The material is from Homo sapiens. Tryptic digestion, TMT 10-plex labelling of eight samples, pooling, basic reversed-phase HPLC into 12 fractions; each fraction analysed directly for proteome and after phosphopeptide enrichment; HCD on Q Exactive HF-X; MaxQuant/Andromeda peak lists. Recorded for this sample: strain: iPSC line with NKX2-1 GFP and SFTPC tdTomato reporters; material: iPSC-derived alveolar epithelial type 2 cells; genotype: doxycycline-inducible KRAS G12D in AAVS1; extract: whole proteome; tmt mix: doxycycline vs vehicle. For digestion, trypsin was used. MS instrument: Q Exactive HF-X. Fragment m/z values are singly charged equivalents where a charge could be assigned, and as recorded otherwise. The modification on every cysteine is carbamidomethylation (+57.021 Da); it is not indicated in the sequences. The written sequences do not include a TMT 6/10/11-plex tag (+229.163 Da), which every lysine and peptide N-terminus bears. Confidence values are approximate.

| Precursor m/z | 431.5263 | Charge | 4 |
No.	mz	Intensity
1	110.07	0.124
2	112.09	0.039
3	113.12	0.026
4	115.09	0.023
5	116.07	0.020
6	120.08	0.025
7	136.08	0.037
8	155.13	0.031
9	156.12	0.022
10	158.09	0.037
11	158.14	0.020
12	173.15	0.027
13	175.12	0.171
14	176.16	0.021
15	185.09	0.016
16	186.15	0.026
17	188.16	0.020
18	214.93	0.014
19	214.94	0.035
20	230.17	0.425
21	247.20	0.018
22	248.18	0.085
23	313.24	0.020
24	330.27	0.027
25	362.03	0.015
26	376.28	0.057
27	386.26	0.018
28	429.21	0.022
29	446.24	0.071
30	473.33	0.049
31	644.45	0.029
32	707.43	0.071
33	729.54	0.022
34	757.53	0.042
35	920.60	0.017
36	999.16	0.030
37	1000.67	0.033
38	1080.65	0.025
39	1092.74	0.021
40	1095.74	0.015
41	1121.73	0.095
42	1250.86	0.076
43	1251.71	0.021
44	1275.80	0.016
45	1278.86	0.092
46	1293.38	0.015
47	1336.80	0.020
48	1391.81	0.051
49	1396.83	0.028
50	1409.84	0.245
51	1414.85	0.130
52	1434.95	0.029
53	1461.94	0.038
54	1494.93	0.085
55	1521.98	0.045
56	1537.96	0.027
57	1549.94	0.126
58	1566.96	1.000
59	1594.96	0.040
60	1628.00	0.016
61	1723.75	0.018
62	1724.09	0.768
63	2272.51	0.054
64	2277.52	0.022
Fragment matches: 175.12 [y1], 446.24 [y4], 644.45 [b2], 757.53 [b3], 920.60 [b4], 1461.94 [b7], 158.09 [y1-NH3], 429.21 [y4-NH3], 729.54 [a3], 112.09 [immonium R-NH3], 136.08 [immonium Y], 230.17 [tag ion]
Top candidate: GKIYKPSSR
Confidence in the match: 0.90
Alternatives: nothing close
Formula: C70[13C]12H138N17[15N]3O19
Precursor mass error: +0.0 ppm
Share of listed intensity explained: 19%
Bond coverage: 6 of 8
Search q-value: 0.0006
Protein: U2 snRNP-associated SURP motif-containing protein (U2SURP, O15042)
Position in protein: 155-163
Observed mass: 1722.076 Da
Order taken from the database: G1-K2, P6-S7